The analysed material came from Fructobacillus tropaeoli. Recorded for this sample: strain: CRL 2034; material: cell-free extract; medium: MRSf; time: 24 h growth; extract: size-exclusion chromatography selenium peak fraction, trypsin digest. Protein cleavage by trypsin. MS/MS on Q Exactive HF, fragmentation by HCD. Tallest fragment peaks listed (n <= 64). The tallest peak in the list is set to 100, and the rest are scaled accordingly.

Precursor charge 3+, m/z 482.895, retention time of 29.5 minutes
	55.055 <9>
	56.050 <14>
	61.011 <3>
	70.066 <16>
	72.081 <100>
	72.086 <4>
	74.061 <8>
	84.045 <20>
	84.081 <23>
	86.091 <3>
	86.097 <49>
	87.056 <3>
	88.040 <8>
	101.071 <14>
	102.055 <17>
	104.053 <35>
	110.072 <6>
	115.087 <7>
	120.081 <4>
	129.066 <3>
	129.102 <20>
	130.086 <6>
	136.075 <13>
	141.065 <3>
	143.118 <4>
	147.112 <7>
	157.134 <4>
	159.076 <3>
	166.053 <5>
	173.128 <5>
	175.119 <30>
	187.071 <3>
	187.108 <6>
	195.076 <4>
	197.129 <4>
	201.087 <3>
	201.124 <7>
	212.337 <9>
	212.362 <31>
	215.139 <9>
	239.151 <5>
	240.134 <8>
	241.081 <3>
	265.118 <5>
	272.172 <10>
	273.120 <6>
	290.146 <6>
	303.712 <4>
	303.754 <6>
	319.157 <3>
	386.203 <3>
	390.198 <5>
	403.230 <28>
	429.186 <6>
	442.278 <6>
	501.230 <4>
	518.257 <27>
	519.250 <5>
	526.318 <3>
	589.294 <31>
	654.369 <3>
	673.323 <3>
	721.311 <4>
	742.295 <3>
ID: QKEEEDVADIDR [confident]
Modified residues: none
Molecular formula: C58H95N17O26
Calculated mass: 1445.6634 Da
Matched intensity: 55%
Backbone bonds with an ion: 6 of 11
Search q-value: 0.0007
From protein: Translation initiation factor IF-2 (infB, A0ABM9MM95)
Location: 297-308
Organism: Fructobacillus tropaeoli
Order not fixed by the main ion series: Q1-E3, E4-V7
Fragment annotation:
72.081,immonium V
86.097,immonium L/I
589.294,y5
175.119,y1
403.230,y3
518.257,y4
84.081,immonium K-NH3
84.045,immonium E-H2O
102.055,immonium E
101.071,a1
88.040,immonium D
240.134,b2-NH3
290.146,y2
273.120,y2-NH3
239.151,b2-H2O
120.081,b2-H2O 2+
501.230,y4-NH3
386.203,b3
187.071,internal AD
159.076,internal AD-CO
742.295,b6-NH3